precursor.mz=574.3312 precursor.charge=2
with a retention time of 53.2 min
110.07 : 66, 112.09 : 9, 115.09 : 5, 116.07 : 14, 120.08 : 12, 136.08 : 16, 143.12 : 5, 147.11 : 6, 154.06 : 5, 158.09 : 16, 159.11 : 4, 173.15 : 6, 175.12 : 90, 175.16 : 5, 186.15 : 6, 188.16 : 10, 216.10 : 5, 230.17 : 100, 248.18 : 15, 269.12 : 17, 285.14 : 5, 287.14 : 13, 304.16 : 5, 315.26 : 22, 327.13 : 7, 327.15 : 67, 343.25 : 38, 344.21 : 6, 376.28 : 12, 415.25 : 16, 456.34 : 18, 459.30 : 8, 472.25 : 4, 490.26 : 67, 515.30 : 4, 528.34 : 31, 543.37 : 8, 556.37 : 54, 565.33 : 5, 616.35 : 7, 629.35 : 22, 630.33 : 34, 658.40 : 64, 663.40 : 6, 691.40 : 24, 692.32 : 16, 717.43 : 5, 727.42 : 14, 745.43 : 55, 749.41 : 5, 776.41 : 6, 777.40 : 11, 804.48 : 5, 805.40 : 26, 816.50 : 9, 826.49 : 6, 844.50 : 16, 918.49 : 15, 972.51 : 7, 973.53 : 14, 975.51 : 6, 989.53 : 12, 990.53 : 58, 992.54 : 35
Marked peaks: 175.12 -> y1, 304.16 -> y2, 490.26 -> y4, 692.32 -> y6, 805.40 -> y7, 343.25 -> b1, 456.34 -> b2, 543.37 -> b3, 658.40 -> b4, 745.43 -> b5, 844.50 -> b6, 973.53 -> b7, 158.09 -> y1-17, 287.14 -> y2-17, 472.25 -> y4-18, 727.42 -> b5-18, 826.49 -> b6-18, 315.26 -> a1, 717.43 -> a5, 816.50 -> a6, 565.33 -> parent-18(2+), 112.09 -> immonium R-17, 230.17 -> intact tag
Putative IDs:
1) [TMT6plex]-LISDSVER (0.99)
Chemical formula: C46[13C]4H87N12[15N]O17
Calculated mass: 1146.6447 Da
Precursor error: +2.7 ppm
Explained intensity: 49%
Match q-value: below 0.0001
Protein: Zinc finger CCCH domain-containing protein 13 (ZC3H13, Q5T200)
Location: 1362-1369
Organism: Homo sapiens
Observed mass: 1146.648 Da

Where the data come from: The specimen is from Homo sapiens. Experimental condition: strain: HEK293; material: cell lysate; treatment: anti-myc co-immunoprecipitation (PMP22 bait); extract: anti-myc immunoprecipitate; method: TMT 6-plex, MudPIT LC-MS/MS. Proteins were subjected to digestion with trypsin. The technique used to fragment the peptides was HCD.